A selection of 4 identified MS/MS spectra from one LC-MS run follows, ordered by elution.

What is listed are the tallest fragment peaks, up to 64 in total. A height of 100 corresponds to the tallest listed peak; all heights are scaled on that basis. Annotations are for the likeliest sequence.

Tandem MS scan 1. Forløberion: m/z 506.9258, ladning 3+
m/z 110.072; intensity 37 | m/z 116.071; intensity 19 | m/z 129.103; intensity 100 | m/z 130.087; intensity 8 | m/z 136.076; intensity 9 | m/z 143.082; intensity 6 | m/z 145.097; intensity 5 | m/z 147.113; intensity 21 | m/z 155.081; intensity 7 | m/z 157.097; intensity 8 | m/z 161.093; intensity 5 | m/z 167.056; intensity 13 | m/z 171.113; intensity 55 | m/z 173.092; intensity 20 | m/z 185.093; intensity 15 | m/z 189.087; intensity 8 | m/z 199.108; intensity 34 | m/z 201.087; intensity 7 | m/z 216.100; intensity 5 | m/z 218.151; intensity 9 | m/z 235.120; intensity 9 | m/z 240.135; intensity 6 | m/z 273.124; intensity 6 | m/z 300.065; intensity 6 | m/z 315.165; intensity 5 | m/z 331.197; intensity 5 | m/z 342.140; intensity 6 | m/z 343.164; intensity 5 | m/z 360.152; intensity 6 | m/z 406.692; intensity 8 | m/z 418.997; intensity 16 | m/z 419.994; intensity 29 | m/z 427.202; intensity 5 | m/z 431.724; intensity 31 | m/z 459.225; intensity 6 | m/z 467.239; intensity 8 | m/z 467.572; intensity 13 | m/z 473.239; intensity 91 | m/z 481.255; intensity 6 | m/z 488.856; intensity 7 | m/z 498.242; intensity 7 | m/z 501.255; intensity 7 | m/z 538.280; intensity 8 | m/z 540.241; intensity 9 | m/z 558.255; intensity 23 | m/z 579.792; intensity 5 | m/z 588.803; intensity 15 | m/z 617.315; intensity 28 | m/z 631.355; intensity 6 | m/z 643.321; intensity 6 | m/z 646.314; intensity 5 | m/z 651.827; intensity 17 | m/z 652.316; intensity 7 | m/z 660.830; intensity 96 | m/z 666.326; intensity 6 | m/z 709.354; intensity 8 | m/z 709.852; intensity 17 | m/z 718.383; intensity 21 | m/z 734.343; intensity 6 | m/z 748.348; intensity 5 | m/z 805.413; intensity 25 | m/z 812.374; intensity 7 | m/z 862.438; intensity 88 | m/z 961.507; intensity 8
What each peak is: 147.113 [y1 +K], 331.197 [y3 +PS], 631.355 [y6 +GRS], 718.383 [y7 +S], 805.413 [y8 +S], 862.438 [y9 +G], 431.724 [y9 2+], 961.507 [y10 +V], 481.255 [y10 2+], 538.280 [y11 2+ +N], 588.803 [y12 2+ +T], 617.315 [y13 2+ +G], 660.830 [y14 2+ +S], 709.354 [y15 2+ +P], 473.239 [y15 3+], 199.108 [b2 +TP], 343.164 [b4 +SG], 558.255 [b6 +TN], 129.103 [y1-H2O], 130.087 [y1-NH3], 157.097 [y3-H2O 2+], 579.792 [y12-H2O 2+], 651.827 [y14-H2O 2+], 652.316 [y14-NH3 2+], 540.241 [b6-H2O], 171.113 [a2], 315.165 [a4], 501.255 [precursor-NH3 3+], 185.093 [internal PS], 216.100 [internal TN], 360.152 [internal SGTN]
Candidate sequences:
1) TPSGTNVGSSGRSPSK - 0.99

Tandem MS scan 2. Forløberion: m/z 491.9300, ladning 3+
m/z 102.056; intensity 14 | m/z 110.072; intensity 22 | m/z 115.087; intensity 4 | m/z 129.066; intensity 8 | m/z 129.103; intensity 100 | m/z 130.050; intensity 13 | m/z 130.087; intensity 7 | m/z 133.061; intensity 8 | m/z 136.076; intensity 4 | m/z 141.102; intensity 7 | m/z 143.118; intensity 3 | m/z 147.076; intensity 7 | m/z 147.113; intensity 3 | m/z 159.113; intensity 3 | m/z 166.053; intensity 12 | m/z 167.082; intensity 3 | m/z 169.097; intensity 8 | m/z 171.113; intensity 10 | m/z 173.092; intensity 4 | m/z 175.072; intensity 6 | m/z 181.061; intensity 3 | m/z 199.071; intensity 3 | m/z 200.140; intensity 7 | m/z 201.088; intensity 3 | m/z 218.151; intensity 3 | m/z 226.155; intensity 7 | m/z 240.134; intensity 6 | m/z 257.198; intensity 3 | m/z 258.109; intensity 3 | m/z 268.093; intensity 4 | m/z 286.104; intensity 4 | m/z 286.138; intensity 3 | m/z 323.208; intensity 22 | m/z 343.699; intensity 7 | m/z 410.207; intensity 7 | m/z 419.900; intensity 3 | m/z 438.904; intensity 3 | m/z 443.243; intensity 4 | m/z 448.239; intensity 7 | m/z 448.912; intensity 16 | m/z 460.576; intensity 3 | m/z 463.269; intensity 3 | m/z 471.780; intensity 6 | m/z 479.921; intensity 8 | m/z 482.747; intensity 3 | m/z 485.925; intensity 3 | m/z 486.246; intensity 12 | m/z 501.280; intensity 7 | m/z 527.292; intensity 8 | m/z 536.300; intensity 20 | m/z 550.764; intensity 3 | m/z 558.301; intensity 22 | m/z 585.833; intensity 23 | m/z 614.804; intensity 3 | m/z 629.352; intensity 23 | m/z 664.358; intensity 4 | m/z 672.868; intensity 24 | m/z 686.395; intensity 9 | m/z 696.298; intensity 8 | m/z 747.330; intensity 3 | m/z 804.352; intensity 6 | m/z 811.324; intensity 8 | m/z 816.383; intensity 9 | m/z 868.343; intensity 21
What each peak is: 147.076 [y1 +Q], 501.280 [y4 +PTR], 558.301 [y5 +G], 686.395 [y6 +K], 343.699 [y6 2+], 471.780 [y8 2+ +QK], 536.300 [y9 2+ +E], 585.833 [y10 2+ +V], 629.352 [y11 2+ +S], 419.900 [y11 3+], 672.868 [y12 2+ +S], 448.912 [y12 3+], 130.050 [b1 +(ac)-S], 664.358 [b12 2+], 129.066 [y1-H2O], 463.269 [y8-NH3 2+], 527.292 [y9-H2O 2+], 199.071 [b2-H2O], 286.104 [b3-H2O], 102.056 [a1], 485.925 [precursor-H2O 3+]
Candidate sequences:
1) (ac)-SSSVEQKKGPTRQ - 0.99

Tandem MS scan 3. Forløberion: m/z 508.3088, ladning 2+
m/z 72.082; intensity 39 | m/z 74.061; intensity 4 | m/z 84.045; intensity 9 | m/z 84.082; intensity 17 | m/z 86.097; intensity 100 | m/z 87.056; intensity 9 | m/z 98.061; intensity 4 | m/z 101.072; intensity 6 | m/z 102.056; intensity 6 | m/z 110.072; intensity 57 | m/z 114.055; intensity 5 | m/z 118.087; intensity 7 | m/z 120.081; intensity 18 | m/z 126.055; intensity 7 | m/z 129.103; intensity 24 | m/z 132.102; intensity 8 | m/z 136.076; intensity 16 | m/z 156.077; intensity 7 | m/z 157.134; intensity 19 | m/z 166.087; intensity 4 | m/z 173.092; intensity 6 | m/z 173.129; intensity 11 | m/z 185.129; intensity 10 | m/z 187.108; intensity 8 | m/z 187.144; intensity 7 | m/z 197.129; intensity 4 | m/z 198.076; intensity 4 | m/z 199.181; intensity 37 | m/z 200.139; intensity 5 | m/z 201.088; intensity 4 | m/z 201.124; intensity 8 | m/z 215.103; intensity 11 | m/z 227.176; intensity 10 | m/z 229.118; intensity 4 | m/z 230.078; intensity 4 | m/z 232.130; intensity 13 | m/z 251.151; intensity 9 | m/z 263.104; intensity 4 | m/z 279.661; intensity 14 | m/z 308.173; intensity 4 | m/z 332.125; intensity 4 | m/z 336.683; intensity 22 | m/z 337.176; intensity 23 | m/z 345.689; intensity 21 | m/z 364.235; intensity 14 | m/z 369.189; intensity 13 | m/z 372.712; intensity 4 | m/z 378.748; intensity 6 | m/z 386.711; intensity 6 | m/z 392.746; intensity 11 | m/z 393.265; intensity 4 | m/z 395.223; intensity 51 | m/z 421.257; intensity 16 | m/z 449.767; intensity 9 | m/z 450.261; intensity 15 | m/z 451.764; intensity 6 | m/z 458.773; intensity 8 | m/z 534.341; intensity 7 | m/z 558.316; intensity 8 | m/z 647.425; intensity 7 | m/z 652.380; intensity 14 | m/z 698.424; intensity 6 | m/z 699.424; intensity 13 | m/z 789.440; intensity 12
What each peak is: 118.087 [y1 +V], 232.130 [y2 +N], 369.189 [y3 +H], 652.380 [y6 +GLI], 789.440 [y7 +H], 395.223 [y7 2+], 451.764 [y8 2+ +L], 227.176 [b2 +LL], 364.235 [b3 +H], 421.257 [b4 +G], 534.341 [b5 +L], 647.425 [b6 +I], 392.746 [b7 2+ +H], 449.767 [b8 2+ +N], 215.103 [y2-NH3], 386.711 [y7-NH3 2+], 199.181 [a2], 393.265 [a4], 251.151 [internal LH], 308.173 [internal LHG], 72.082 [immonium V], 86.097 [immonium L/I], 87.056 [immonium N], 110.072 [immonium H]
Candidate sequences:
1) LLHGLIHNV - 0.99

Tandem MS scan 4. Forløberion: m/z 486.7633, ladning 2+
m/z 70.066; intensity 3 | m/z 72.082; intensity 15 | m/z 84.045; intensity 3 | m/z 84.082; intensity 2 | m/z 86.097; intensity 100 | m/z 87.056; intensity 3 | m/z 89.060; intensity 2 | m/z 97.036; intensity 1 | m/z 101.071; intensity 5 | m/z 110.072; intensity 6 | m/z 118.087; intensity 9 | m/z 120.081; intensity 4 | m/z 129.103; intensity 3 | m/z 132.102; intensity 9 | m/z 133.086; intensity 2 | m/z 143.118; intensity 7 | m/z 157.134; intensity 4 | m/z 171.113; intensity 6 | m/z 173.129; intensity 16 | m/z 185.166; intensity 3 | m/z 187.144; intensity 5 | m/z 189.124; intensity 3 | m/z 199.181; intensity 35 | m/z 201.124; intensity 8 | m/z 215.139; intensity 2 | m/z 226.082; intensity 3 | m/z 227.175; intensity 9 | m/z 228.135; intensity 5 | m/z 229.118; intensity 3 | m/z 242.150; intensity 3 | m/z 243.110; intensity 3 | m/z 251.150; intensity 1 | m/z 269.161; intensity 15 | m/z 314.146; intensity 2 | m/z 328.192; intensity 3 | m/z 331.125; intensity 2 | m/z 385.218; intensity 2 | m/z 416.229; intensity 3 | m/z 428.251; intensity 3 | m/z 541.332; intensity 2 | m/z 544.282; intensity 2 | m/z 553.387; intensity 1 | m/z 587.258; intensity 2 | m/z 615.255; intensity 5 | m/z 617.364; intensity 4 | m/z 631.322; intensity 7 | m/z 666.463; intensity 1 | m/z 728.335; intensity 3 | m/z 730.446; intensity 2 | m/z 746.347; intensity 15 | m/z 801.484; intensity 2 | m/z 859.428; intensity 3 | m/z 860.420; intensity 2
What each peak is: 132.102 [y1 +L], 269.161 [y2 +H], 416.229 [y3 +F], 544.282 [y5 +GA], 631.322 [y6 +S], 746.347 [y7 +D], 859.428 [y8 +L], 227.175 [b2 +LL], 251.150 [y2-H2O], 728.335 [y7-H2O], 199.181 [a2], 201.124 [internal LD-CO], 229.118 [internal LD], 331.125 [internal DSGA], 86.097 [immonium L/I], 110.072 [immonium H], 120.081 [immonium F]
Candidate sequences:
1) LLDSGAFHL - 0.99

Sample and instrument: This one is from Homo sapiens. Conditions of this sample: material: glioblastoma cell line cells. The fragments were produced by HCD.